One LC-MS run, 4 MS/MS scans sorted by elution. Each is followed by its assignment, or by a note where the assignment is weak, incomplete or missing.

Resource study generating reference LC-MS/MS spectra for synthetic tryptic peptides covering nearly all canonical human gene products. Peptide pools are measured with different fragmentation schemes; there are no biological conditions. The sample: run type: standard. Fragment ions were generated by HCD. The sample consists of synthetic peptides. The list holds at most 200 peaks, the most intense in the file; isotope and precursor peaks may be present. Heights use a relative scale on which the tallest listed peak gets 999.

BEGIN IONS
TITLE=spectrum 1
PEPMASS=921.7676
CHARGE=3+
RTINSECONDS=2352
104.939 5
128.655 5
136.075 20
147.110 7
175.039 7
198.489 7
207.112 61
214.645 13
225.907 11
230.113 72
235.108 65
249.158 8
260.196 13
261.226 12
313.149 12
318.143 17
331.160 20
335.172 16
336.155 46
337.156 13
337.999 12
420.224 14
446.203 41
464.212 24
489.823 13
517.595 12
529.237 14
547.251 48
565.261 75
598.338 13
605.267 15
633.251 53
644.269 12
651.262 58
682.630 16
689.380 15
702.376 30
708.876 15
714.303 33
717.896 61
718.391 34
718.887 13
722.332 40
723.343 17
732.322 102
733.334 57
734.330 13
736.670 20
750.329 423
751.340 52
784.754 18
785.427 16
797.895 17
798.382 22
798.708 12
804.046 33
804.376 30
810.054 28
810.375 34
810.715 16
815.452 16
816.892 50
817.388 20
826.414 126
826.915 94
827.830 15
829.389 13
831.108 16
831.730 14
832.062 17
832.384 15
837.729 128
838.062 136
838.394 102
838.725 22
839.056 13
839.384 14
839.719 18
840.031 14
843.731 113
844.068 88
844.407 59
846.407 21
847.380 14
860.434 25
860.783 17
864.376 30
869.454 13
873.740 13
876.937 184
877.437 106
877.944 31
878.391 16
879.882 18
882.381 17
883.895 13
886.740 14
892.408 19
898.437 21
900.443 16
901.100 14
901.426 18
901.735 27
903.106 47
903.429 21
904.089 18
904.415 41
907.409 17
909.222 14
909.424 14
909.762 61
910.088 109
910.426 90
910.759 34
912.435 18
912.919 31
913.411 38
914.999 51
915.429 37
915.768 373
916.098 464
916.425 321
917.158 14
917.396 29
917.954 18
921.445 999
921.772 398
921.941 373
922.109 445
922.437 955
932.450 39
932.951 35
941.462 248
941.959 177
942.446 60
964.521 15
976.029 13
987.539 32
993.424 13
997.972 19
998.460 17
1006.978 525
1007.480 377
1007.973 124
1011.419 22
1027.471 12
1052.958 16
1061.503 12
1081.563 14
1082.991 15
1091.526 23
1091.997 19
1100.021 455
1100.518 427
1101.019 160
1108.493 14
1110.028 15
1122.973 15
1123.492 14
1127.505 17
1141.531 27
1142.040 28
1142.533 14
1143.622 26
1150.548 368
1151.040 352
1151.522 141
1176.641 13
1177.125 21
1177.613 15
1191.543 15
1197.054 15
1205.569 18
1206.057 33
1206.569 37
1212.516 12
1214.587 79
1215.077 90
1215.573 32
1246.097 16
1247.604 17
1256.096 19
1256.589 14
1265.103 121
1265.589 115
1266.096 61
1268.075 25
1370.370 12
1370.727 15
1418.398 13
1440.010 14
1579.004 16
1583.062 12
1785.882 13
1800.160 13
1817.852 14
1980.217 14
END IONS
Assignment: AYTQTWMETGC[Carbamidomethyl]GPHGVTALGQQELK (high)
Theoretical neutral mass: 2762.2792 Da
Measured neutral mass: 2762.281 Da
Assignments:
136.075 immonium Y
207.112 a2
230.113 internal-TQ
235.108 b2
260.196 y2
313.149 internal-TQT-H2O
318.143 b3-H2O
331.160 internal-TQT
336.155 b3
337.156 b3 iso1
446.203 b4-H2O
464.212 b4
547.251 b5-H2O
565.261 b5
689.380 y13++
702.376 y6
708.876 y14-H2O++
717.896 y14++
718.391 y14++ iso1
718.887 y14++ iso2
733.334 b6-H2O
797.895 y15++
810.054 y22+++
815.452 y7
826.414 y16++
826.915 y16++ iso1
843.731 y23+++
844.068 y23+++ iso1
844.407 y23+++ iso2
864.376 b7-H2O
876.937 y17++
877.437 y17++ iso1
877.944 y17++ iso2
879.882 b16-H2O++
882.381 b7
915.768 parent-H2O+++
916.098 parent-H2O+++ iso1
916.425 parent-H2O+++ iso2
921.772 parent+++
922.109 parent+++ iso1
922.437 parent+++ iso2
932.450 y18-H2O++
932.951 y18-H2O++ iso1
941.462 y18++
941.959 y18++ iso1
987.539 y9
993.424 b8-H2O
997.972 y19-H2O++
998.460 y19-NH3++
1006.978 y19++
1007.480 y19++ iso1
1007.973 y19++ iso2
1011.419 b8
1091.526 y20-NH3++
1100.021 y20++
1100.518 y20++ iso1
1101.019 y20++ iso2
1141.531 y21-H2O++
1142.040 y21-H2O++ iso1
1142.533 y21-H2O++ iso2
1143.622 y11
1150.548 y21++
1151.040 y21++ iso1
1205.569 y22-H2O++
1206.057 y22-NH3++
1206.569 y22-NH3++ iso1
1214.587 y22++
1256.096 y23-H2O++
1256.589 y23-H2O++ iso1
1265.103 y23++

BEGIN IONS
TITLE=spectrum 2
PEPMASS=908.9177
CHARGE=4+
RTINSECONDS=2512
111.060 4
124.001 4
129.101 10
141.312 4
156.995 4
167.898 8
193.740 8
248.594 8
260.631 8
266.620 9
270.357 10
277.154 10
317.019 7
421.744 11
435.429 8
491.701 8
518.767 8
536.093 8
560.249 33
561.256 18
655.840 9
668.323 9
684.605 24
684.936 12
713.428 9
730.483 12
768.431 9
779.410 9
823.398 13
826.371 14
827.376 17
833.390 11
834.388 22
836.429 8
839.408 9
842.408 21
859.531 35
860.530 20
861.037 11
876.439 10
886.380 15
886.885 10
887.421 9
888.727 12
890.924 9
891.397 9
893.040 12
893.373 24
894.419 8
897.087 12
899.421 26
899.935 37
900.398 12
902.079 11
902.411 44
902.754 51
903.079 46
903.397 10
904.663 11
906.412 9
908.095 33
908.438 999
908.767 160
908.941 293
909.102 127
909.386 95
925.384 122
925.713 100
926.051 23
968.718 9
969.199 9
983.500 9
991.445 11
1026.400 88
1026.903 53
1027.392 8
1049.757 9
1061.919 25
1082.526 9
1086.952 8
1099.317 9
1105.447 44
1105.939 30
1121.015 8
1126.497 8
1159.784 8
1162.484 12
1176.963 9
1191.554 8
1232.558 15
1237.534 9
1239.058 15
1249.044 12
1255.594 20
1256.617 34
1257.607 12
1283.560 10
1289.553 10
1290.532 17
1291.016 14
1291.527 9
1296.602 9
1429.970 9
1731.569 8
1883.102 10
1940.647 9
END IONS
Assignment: VLKYILEPPPC[Carbamidomethyl]ISAPENC[Carbamidomethyl]THLC[Carbamidomethyl]TMQEDC[Carbamidomethyl]EK (low)
Measured neutral mass: 3631.642 Da
Assignments:
129.101 y1-H2O
684.605 y16+++
684.936 y16+++ iso1
730.483 b6
859.531 b7
860.530 b7 iso1
893.040 y22+++
893.373 y22+++ iso1
904.663 parent-NH3++++
925.384 y23+++
925.713 y23+++ iso1
926.051 y23+++ iso2
1026.400 y16++
1026.903 y16++ iso1
1061.919 y17++
1105.447 y18++
1105.939 y18++ iso1
1290.532 y21++

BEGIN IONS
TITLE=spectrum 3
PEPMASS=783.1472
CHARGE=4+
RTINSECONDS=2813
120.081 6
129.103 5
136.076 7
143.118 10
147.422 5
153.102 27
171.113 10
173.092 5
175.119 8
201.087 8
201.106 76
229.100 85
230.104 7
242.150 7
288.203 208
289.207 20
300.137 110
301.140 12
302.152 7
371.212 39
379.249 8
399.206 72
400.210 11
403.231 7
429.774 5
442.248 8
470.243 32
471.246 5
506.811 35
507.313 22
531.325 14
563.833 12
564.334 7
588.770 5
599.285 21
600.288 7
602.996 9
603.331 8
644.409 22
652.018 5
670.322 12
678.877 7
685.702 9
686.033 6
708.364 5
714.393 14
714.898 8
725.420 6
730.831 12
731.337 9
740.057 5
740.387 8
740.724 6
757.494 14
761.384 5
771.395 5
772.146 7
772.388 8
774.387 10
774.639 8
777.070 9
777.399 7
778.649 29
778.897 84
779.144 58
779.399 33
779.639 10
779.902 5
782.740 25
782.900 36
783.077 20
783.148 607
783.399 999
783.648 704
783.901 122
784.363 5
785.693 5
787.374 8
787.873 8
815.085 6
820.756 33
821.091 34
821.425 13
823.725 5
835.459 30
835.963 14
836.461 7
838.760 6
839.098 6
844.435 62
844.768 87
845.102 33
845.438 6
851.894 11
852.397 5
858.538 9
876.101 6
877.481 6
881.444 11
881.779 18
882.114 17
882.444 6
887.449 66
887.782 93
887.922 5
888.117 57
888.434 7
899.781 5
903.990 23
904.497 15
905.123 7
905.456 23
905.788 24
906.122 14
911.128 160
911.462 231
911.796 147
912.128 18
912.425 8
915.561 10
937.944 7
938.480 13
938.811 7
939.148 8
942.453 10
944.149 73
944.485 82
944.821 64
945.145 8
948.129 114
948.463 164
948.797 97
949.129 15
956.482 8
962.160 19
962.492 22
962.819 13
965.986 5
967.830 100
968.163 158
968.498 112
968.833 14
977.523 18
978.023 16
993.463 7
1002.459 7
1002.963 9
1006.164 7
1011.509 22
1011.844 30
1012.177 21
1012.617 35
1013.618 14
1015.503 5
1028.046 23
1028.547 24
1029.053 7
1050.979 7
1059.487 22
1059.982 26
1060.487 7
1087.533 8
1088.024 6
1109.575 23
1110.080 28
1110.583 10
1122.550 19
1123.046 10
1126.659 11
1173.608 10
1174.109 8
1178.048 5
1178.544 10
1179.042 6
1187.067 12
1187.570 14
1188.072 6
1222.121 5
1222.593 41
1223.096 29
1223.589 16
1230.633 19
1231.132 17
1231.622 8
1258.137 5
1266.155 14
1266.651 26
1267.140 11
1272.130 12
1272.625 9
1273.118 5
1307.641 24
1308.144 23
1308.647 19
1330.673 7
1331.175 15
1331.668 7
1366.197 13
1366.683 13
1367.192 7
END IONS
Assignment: PMAVAEANQYTFHLEATENPGTLIKDIR (high)
Theoretical neutral mass: 3128.5601 Da
Measured neutral mass: 3128.560 Da
Assignments:
120.081 immonium F
136.076 immonium Y
143.118 internal-AV-CO
171.113 internal-AV
173.092 internal-AT
175.119 y1
201.087 internal-AE
201.106 a2
229.100 b2
230.104 b2 iso1
242.150 internal-AVA
288.203 y2
289.207 y2 iso1
300.137 b3
301.140 b3 iso1
302.152 internal-MAV
371.212 a4
379.249 y6++
399.206 b4
400.210 b4 iso1
403.231 y3
429.774 y7++
442.248 a5
470.243 b5
471.246 b5 iso1
506.811 y9++
507.313 y9++ iso1
531.325 y4
563.833 y10++
564.334 y10++ iso1
599.285 b6
600.288 b6 iso1
602.996 y16+++
603.331 y16+++ iso1
644.409 y5
652.018 y17+++
670.322 b7
678.877 y12++
685.702 y18+++
686.033 y18+++ iso1
708.364 y25++++
714.393 y13++
714.898 y13++ iso1
730.831 b13++
731.337 b13++ iso1
740.057 y19+++
740.387 y19+++ iso1
740.724 y19+++ iso2
757.494 y6
778.649 parent-H2O++++
778.897 parent-NH3++++
779.144 parent-NH3++++ iso1
779.399 parent-NH3++++ iso2
783.148 parent++++
783.399 parent++++ iso1
783.648 parent++++ iso2
783.901 parent++++ iso3
787.374 b14++
787.873 b14++ iso1
820.756 y21+++
821.091 y21+++ iso1
821.425 y21+++ iso2
835.459 y15++
835.963 y15++ iso1
836.461 y15++ iso2
844.435 y22+++
844.768 y22+++ iso1
845.102 y22+++ iso2
845.438 y22+++ iso3
851.894 b15++
852.397 b15++ iso1
858.538 y7
887.449 y23+++
887.782 y23+++ iso1
888.117 y23+++ iso2
903.990 y16++
904.497 y16++ iso1
911.128 y24+++
911.462 y24+++ iso1
911.796 y24+++ iso2
912.128 y24+++ iso3
912.425 b9
915.561 y8
937.944 b17++
944.149 y25+++
944.485 y25+++ iso1
944.821 y25+++ iso2
948.129 b26+++
948.463 b26+++ iso1
948.797 b26+++ iso2
949.129 b26+++ iso3
967.830 y26+++
968.163 y26+++ iso1
968.498 y26+++ iso2
968.833 y26+++ iso3
977.523 y17++
978.023 y17++ iso1
993.463 b18-H2O++
1002.459 b18++
1002.963 b18++ iso1
1011.509 y27+++
1011.844 y27+++ iso1
1012.177 y27+++ iso2
1012.617 y9
1013.618 y9 iso1
1028.046 y18++
1028.547 y18++ iso1
1029.053 y18++ iso2
1050.979 b19-NH3++
1059.487 b19++
1059.982 b19++ iso1
1060.487 b19++ iso2
1109.575 y19++
1110.080 y19++ iso1
1110.583 y19++ iso2
1126.659 y10
1173.608 y20++
1174.109 y20++ iso1
1178.048 b22-H2O++
1178.544 b22-H2O++ iso1
1179.042 b22-H2O++ iso2
1222.121 y21-NH3++
1230.633 y21++
1231.132 y21++ iso1
1266.155 y22++
1266.651 y22++ iso1
1330.673 y23++
1331.175 y23++ iso1
1331.668 y23++ iso2
1366.197 y24++

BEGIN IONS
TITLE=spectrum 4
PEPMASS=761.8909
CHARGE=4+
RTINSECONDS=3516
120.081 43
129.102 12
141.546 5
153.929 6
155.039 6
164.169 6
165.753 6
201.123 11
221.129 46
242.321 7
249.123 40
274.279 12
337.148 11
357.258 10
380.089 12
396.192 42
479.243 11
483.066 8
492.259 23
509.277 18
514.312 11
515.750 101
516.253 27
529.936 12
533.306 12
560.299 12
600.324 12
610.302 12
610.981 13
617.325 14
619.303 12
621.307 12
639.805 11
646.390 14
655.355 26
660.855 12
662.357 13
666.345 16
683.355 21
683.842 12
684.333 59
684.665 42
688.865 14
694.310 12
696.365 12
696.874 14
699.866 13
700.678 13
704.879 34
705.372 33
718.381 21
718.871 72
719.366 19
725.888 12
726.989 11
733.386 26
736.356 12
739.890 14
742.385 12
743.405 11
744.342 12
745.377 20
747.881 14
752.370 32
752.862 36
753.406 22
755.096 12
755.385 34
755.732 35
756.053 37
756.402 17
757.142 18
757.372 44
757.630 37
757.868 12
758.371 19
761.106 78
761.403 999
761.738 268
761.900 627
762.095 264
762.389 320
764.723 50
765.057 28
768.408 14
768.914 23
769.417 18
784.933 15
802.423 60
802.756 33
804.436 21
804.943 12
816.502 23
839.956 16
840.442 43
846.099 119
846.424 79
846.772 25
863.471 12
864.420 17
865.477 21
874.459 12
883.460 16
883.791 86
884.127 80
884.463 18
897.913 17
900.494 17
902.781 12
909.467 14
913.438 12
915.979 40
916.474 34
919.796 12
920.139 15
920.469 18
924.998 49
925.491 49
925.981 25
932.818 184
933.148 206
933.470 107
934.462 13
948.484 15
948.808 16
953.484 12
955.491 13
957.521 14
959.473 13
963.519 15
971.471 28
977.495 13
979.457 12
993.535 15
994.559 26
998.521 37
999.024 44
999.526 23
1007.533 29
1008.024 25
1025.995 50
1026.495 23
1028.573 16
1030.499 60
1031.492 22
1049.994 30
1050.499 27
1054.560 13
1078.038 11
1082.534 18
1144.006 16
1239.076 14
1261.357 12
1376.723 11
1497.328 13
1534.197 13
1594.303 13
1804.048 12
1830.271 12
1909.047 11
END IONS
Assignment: TFFIMLKIPEEC[Carbamidomethyl]VAEEELPHLLTER (fairly high)
Theoretical neutral mass: 3043.5399 Da
Measured neutral mass: 3043.534 Da
Assignments:
120.081 immonium F
221.129 a2
249.123 b2
396.192 b3
509.277 b4
683.355 y11++
684.333 y17+++
684.665 y17+++ iso1
699.866 y23++++
718.871 y12++
719.366 y12++ iso1
753.406 b6
755.385 b12++
757.630 parent-NH3++++
764.723 y19+++
765.057 y19+++ iso1
768.408 y13++
768.914 y13++ iso1
769.417 y13++ iso2
802.423 y20+++
802.756 y20+++ iso1
840.442 b14++
846.099 y21+++
883.791 y22+++
884.127 y22+++ iso1
884.463 y22+++ iso2
932.818 y23+++
933.148 y23+++ iso1
1025.995 y17++
1026.495 y17++ iso1
1082.534 y18++